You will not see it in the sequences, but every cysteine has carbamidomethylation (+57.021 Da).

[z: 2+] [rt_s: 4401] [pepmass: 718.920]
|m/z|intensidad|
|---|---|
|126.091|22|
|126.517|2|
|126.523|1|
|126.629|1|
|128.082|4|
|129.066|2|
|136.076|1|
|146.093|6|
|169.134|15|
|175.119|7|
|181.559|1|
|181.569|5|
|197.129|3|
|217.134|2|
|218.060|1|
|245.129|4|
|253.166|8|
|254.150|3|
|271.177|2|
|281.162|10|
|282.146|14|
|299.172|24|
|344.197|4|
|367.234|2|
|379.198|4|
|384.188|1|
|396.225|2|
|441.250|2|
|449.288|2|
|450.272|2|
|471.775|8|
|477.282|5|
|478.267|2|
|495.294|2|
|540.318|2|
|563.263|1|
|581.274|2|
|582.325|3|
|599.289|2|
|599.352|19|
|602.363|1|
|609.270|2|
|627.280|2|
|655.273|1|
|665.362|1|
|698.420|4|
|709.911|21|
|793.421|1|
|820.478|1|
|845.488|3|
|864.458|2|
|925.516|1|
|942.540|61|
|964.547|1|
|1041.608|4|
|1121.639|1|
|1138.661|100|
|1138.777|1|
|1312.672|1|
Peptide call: QK[+42.0106]PVPFVPVLDR (confidence 99%)
Theoretical neutral mass: 1435.8187 Da
Share of listed intensity explained: 85%
Cleavages seen: 7 of 11
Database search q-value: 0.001
Source protein: Fatty acid synthase subunit beta (FAS1, P07149)
Residues: 1012-1023
Species: Saccharomyces cerevisiae
Observed mass: 1435.825 Da
Peak assignments: 126.091 K(ac)-NH3 immonium, 169.134 internal PV-CO, 175.119 y1, 197.129 internal PV, 217.134 internal PF-CO, 245.129 internal PF, 271.177 a2, 281.162 b2-H2O, 282.146 b2-NH3, 299.172 b2, 344.197 internal VPF, 367.234 internal K[+42.0106]PV, 379.198 b3-NH3, 396.225 b3, 441.250 internal PVPF, 471.775 y8²⁺, 477.282 b4-H2O, 478.267 b4-NH3, 495.294 b4, 540.318 internal PVPFV, 582.325 y5-NH3, 599.352 y5, 698.420 y6, 709.911 prec-H2O²⁺, 820.478 b7-H2O, 845.488 y7, 925.516 y8-NH3, 942.540 y8, 1041.608 y9, 1121.639 y10-NH3, 1138.661 y10

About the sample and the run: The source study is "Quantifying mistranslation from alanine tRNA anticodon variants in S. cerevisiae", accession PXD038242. The sample comes from Saccharomyces cerevisiae. Cleaved with trypsin. Tandem mass spectra were obtained on Orbitrap Eclipse by means of HCD fragmentation.